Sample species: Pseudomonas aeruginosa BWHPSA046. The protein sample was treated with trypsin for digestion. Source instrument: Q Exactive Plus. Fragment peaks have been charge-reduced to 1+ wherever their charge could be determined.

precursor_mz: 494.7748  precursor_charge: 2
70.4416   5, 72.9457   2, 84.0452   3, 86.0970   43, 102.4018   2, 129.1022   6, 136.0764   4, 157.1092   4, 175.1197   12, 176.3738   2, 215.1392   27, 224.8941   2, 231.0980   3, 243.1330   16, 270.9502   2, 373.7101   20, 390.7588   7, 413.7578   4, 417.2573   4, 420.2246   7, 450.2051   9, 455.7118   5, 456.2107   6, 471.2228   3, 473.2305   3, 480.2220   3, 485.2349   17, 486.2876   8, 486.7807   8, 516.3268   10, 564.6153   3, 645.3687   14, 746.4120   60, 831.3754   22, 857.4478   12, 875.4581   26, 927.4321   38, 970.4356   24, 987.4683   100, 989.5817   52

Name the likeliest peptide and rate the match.
IETEVNKR - 99%

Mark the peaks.
y6 746.4120, imm L/I 86.0970, a2 215.1392, y7 875.4581, y6++ 373.7101, b2 243.1330, y5 645.3687, y1 175.1197, y7-H2O 857.4478, y4 516.3268, y3 417.2573, y1-H2O 157.1092, int ET 231.0980, imm E-H2O 84.0452, b4 473.2305

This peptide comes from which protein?
Trigger factor (tig, Q9I2U2), residues 24 to 31.

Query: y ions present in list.
y1, y3, y4, y5, y6 and y7.